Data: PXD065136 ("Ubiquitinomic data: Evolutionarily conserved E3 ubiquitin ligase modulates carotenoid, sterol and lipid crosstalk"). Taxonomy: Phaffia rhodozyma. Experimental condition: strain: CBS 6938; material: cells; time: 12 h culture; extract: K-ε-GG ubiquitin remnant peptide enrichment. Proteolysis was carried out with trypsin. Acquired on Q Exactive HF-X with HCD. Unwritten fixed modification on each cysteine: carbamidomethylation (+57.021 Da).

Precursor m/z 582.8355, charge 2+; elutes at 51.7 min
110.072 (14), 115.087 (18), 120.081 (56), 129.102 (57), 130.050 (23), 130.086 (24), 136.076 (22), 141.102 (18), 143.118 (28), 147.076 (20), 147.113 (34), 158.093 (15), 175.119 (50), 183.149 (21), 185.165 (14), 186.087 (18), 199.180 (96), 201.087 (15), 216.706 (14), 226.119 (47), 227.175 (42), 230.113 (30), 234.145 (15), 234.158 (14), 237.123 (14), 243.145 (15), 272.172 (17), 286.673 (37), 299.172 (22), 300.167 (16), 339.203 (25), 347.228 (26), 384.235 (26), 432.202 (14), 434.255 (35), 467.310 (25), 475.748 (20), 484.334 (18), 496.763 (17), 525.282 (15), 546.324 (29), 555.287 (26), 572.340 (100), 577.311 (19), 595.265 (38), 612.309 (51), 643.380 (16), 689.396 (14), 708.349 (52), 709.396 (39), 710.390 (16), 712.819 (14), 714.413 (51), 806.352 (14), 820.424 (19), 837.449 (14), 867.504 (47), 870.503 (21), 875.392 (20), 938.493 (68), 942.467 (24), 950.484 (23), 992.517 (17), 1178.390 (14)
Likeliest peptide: LLTQYGQTLK
Certainty: 99%
Other possibilities: none
Error: +1.2 ppm; Matched intensity: 23%; Bond coverage: 4 of 9; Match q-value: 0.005; Source protein: T-complex protein 1 subunit delta (A0A0F7SVP9); Location: 426-435; Protein's organism: Phaffia rhodozyma; Precursor neutral mass: 1163.656 Da; Order not fixed by the main ion series: Q4-Y5, G6-L9
Fragment ions: 199.18 is a2, 938.49 is y8, 129.10 is y1-H2O, 227.18 is b2, 147.11 is y1, 546.32 is y5, 130.09 is y1-NH3, 136.08 is imm Y, 820.42 is y7-NH3, 837.45 is y7